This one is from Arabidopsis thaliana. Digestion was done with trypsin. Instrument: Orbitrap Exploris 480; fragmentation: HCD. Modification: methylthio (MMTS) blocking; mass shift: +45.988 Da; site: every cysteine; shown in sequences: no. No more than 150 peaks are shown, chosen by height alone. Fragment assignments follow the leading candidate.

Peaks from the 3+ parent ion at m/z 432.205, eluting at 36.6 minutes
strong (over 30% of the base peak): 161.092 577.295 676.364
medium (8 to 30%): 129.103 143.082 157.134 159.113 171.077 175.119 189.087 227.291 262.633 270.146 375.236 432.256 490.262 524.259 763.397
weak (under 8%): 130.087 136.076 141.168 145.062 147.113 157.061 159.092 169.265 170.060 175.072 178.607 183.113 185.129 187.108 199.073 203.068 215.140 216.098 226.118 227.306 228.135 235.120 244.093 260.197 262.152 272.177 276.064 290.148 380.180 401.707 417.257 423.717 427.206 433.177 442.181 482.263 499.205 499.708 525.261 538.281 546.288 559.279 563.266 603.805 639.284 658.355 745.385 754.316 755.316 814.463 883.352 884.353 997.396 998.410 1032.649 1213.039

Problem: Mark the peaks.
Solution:
  175.119 y1
  290.148 y2
  427.206 y3
  524.259 y4
  262.633 y4^2
  639.284 y5
  754.316 y6
  883.352 y7
  442.181 y7^2
  997.396 y8
  499.205 y8^2
  185.129 b2
  157.134 a2
  499.708 y8^2 M+1
  525.261 y4 M+1
  755.316 y6 M+1
  884.353 y7 M+1

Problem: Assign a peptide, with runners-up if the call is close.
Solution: ALINEDDPHDR (secure, 99%)